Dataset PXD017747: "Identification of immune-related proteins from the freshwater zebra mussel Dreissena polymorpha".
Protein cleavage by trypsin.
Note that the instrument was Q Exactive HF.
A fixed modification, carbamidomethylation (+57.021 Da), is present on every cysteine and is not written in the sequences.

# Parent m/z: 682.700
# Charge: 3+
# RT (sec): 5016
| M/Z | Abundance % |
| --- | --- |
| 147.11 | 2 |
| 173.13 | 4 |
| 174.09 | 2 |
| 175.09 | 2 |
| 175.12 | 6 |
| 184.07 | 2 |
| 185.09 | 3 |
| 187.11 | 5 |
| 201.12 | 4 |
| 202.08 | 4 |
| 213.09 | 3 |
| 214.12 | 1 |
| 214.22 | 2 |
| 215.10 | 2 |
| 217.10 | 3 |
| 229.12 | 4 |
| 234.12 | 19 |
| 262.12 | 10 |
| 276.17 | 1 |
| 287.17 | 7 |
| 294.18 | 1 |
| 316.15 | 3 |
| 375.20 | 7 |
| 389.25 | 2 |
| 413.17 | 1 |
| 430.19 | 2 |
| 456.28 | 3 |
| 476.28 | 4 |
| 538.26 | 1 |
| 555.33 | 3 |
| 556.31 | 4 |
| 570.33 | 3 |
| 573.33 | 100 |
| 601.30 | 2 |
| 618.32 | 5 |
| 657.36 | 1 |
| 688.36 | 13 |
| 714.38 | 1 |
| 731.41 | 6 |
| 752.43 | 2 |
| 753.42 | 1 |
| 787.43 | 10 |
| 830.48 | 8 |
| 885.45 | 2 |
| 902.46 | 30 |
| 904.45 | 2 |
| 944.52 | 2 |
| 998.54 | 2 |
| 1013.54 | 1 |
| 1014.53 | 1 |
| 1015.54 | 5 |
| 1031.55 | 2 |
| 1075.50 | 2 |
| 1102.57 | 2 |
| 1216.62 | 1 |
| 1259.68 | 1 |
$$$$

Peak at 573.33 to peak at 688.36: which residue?
That is a gap of 115.03, so it matches aspartate (D) (residue mass 115.03).

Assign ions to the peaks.
175.12 (y1) | 276.17 (y2) | 389.25 (y3) | 476.28 (y4) | 573.33 (y5) | 287.17 (y5++) | 688.36 (y6) | 787.43 (y7) | 902.46 (y8) | 1015.54 (y9) | 1102.57 (y10) | 1216.62 (y11) | 262.12 (b2) | 375.20 (b3) | 618.32 (b5) | 731.41 (b6) | 830.48 (b7) | 944.52 (b8) | 1031.55 (b9) | 555.33 (y5-H2O) | 556.31 (y5-NH3) | 601.30 (b5-NH3) | 714.38 (b6-NH3) | 1013.54 (b9-H2O) | 1014.53 (b9-NH3) | 234.12 (a2) | 173.13 (internal-SL-CO) | 174.09 (internal-NS-CO) | 184.07 (internal-NS-H2O) | 185.09 (internal-PS) | 187.11 (internal-DV-CO) | 201.12 (internal-SL) | 202.08 (internal-NS) | 213.09 (internal-DP) | 214.12 (internal-VN) | 215.10 (internal-DV) | 229.12 (internal-DL) | 316.15 (internal-SLD) | 430.19 (internal-NSLD) | 456.28 (internal-KDLV)

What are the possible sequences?
NFLKDLVNSLDVDPSLTR (confident)

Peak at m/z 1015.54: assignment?
m/z 1015.54 represents y9, namely the last 9 residues (LDVDPSLTR), charge 1+.

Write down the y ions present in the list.
y1, y2, y3, y4, y5, y6, y7, y8, y9, y10 and y11.